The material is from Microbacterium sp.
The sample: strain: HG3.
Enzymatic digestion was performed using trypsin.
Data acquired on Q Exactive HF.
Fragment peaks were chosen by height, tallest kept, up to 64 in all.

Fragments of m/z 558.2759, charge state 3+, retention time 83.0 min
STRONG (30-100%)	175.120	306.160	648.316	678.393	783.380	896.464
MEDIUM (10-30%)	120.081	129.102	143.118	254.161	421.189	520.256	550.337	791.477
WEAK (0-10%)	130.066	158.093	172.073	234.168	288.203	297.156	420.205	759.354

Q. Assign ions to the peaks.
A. 175.120 -> y1 | 306.160 -> y2 | 421.189 -> y3 | 520.256 -> y4 | 648.316 -> y6 | 254.161 -> b2 | 783.380 -> b6 | 896.464 -> b7 | 158.093 -> y1-NH3 | 759.354 -> y7-H2O

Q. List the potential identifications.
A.
- RPWLDDLEGAVDMR	0.99

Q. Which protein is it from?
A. Cell division protein FtsK (MLI01_16240, A0A4Y4B7H6, Microbacterium maritypicum), residues 989 to 1002; number of other genes with the same peptide: 1.

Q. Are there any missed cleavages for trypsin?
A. Missed cleavages: none.

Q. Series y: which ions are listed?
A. y1, y2, y3, y4 and y6.